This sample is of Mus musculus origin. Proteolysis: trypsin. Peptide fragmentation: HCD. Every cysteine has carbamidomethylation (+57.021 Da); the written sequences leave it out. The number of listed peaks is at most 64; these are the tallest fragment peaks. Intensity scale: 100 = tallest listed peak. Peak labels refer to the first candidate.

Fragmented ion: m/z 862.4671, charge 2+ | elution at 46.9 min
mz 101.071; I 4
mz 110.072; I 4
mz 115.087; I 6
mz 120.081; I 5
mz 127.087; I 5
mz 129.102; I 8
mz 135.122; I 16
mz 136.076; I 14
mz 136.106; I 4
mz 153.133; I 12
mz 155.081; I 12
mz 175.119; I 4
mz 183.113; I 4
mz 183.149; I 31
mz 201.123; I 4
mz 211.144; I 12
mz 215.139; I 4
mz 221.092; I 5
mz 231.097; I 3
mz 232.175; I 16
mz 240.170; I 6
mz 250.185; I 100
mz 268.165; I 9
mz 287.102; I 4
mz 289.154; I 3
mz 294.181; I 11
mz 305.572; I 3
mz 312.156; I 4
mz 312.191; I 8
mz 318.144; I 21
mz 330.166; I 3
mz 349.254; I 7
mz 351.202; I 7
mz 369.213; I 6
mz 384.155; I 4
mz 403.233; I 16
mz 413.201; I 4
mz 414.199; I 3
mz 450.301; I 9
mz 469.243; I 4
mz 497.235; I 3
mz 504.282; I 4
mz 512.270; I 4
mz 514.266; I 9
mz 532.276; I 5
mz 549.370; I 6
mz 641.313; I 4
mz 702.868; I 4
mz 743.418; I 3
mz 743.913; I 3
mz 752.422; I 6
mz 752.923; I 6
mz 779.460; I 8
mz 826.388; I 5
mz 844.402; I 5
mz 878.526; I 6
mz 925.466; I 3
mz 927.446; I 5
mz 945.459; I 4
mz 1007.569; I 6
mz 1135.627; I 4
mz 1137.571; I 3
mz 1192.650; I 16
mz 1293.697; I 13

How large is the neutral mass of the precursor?
Using (m/z − 1.00728) × 2, the mass is 1722.920 Da.

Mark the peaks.
153.133 y1 +K[Label:13C(6)]; 250.185 y2 +P; 349.254 y3 +V; 450.301 y4 +T; 549.370 y5 +V; 779.460 y7 +TE; 878.526 y8 +V; 1007.569 y9 +E; 1135.627 y10 +Q; 1192.650 y11 +G; 1293.697 y12 +T; 752.422 y14++ +PL; 221.092 b2 +YG; 318.144 b3 +P; 532.276 b5 +LT; 945.459 b9; 135.122 y1-H2O; 136.106 y1-NH3; 232.175 y2-H2O; 743.418 y14-H2O++; 743.913 y14-NH3++; 514.266 b5-H2O; 504.282 a5; 127.087 internal GP-CO; 155.081 internal GP; 183.113 internal VT-H2O; 183.149 internal PL-CO; 201.123 internal VT; 211.144 internal PL; 215.139 internal LT; 231.097 internal TE; 268.165 internal GPL; 294.181 internal PLT-H2O; 312.156 internal EVT-H2O; 312.191 internal PLT; 330.166 internal EVT; 369.213 internal GPLT; 414.199 internal GQEV; 101.071 Imm-Q; 136.076 Imm-Y; 752.923 y14++ M+1

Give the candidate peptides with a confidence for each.
YGPLTGQEVTEVTVPK[Label:13C(6)] (confidence 0.99)

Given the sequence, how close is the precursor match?
The calculated m/z is 862.4640, so the error is +3.5 ppm.

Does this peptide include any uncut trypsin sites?
No missed sites.